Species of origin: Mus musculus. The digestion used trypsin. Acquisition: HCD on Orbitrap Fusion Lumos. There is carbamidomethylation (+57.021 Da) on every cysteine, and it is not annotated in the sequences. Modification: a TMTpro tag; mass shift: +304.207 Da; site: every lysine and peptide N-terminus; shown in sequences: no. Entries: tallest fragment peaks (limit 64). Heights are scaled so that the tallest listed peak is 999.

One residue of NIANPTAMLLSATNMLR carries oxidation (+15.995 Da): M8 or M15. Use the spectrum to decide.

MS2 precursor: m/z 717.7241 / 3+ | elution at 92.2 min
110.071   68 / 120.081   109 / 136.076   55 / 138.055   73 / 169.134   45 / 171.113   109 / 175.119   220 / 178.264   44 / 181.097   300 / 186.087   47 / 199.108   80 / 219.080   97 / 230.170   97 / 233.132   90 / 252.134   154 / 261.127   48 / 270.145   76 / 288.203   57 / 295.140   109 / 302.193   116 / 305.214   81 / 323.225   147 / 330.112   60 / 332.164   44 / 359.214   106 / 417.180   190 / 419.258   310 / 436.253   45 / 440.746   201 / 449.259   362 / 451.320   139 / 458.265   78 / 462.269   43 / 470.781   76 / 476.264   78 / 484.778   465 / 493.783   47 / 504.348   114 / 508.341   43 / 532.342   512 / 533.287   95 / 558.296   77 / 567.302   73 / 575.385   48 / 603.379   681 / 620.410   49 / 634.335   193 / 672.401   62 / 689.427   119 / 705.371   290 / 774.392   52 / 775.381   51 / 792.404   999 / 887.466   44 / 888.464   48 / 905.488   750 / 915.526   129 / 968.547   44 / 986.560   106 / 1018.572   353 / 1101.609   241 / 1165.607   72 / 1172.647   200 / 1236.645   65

For y7+ at 792.404, y8+ at 905.488 and y9+ at 1018.572, M8 gives a match and placement on M15 gives none. M8 is the modified position, so the peptide reads NIANPTAM[+15.9949]LLSATNMLR.

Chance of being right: 0.99
Peak assignments:
mz,ion
171.113,internal PT-CO
175.119,y1+
181.097,internal PT-H2O
186.087,internal AN
199.108,internal PT
219.080,internal AM[+15.9949]
233.132,internal M[+15.9949]L-CO
252.134,internal PTA-H2O
261.127,internal M[+15.9949]L
270.145,internal PTA
288.203,y2+
305.214,whole tag
332.164,internal AM[+15.9949]L
417.180,internal PTAM[+15.9949]
419.258,b1+
504.348,a2+
532.342,b2+
533.287,y4+
575.385,a3+
603.379,b3+
634.335,y5+
705.371,y6+
774.392,y7-H2O+
775.381,y7-NH3+
792.404,y7+
888.464,y8-NH3+
905.488,y8+
915.526,b6+
968.547,b7-H2O+
986.560,b7+
1018.572,y9+
1101.609,y10-CH4SO+
1165.607,y10+
1172.647,y11-CH4SO+
1236.645,y11+